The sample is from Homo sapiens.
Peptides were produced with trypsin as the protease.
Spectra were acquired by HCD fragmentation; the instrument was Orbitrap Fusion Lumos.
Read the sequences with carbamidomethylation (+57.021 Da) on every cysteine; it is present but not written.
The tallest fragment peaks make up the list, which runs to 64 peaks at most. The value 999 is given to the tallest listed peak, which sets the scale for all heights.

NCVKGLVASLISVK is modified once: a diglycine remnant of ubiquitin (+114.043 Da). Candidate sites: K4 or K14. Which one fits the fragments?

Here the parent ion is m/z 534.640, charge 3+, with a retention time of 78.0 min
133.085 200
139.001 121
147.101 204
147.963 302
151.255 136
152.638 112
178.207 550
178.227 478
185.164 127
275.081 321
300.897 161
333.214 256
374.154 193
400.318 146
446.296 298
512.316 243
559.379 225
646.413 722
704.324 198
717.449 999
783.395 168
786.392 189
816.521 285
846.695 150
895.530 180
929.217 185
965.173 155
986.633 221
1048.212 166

There is a fit between y4 at 446.296, y6 at 646.413 and y7 at 717.449 and K4, and none between y4 at 446.296, y6 at 646.413 and y7 at 717.449 and K14. The modification is assigned to K4: NCVK[GG]GLVASLISVK.

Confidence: secure
Matched peaks: 275.081 b2 | 333.214 y3 | 374.154 b3 | 446.296 y4 | 512.316 int. VK[GG]GL | 559.379 y5 | 646.413 y6 | 717.449 y7 | 786.392 b6 | 816.521 y8 | 986.633 y10